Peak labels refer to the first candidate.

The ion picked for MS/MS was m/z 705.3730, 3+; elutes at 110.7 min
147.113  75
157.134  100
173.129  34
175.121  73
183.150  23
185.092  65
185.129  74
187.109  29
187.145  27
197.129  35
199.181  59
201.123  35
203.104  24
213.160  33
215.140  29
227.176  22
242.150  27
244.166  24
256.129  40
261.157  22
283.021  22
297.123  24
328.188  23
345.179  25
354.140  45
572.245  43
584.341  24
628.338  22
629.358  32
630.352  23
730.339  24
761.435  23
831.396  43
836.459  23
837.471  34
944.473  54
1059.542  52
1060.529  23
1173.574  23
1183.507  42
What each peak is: 147.113 -> y(1) +K, 261.157 -> y(2) +N, 1059.542 -> y(9), 1173.574 -> y(10) +N, 203.104 -> b(2) +TT, 345.179 -> b(4) +AA, 944.473 -> y(8)-H2O, 185.092 -> b(2)-H2O, 256.129 -> b(3)-H2O, 242.150 -> internal-AAV, 328.188 -> internal-LVD
Top hit: TTAAVALVDVNPEDK[+58.0055]SALNK
ID confidence: 0.35
Could also be: other, 0.65
Observed mass: 2113.097 Da

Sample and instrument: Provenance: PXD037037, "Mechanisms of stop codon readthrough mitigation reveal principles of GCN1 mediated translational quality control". The study's record names Caenorhabditis elegans and Homo sapiens. Protease: trypsin. Precursors were fragmented using HCD; instrument: Q Exactive HF.